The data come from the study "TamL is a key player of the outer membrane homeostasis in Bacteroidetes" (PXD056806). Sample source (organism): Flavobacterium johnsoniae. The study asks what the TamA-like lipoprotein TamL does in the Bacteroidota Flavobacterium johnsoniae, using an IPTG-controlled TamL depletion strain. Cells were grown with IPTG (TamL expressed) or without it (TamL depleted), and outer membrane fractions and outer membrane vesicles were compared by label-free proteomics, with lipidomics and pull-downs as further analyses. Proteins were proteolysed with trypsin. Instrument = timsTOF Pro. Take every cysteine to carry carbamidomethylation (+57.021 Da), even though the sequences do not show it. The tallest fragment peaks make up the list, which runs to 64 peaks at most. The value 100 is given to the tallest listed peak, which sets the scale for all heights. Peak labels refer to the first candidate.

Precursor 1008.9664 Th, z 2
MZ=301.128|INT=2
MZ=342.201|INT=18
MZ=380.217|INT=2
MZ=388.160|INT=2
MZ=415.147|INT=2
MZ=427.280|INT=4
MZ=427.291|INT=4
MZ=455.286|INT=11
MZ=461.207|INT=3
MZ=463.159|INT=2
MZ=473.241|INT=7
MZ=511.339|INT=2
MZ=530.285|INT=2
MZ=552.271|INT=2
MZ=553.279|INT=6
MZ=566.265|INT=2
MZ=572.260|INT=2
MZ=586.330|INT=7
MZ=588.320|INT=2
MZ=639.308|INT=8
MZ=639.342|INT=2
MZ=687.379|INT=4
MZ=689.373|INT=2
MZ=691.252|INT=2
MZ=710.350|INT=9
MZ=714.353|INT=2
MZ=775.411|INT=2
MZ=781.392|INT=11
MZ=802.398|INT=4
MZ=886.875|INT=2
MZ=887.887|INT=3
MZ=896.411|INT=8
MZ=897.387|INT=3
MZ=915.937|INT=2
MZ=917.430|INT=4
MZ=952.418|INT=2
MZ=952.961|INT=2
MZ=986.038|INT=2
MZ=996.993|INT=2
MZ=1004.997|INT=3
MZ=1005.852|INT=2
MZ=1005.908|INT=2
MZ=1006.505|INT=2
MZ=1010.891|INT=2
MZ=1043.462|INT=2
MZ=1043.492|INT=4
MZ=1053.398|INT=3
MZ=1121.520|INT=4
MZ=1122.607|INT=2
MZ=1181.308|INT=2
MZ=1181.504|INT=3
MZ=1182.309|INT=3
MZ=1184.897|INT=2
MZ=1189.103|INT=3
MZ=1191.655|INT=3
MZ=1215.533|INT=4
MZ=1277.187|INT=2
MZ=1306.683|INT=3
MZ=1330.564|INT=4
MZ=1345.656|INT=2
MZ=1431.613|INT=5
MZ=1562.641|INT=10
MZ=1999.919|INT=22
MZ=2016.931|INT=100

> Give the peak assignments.
y(4) 552.271 | y(5) 639.308 | y(6) 710.350 | y(7) 781.392 | y(8) 896.411 | y(9) 1043.492 | y(11) 1215.533 | y(12) 1330.564 | y(13) 1431.613 | y(14) 1562.641 | y(17)++ 952.418 | b(3) 342.201 | b(4) 455.286 | b(5) 586.330 | b(6) 687.379 | b(7) 802.398 | b(8) 917.430 | b(10) 1121.520 | y(16)-H2O++ 886.875 | a(4) 427.291 | p 2016.931 | internal-DLMT 461.207 | internal-IDLM 473.241

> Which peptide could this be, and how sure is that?
IIDLMTDDGFDAASDYVR
Confidence in the match: 0.99

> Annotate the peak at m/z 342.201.
mz=342.201; ion=b(3); description=the first 3 residues (IID), charge 1+

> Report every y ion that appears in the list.
y4, y5, y6, y7, y8, y9, y11, y12, y13, y14 and y17.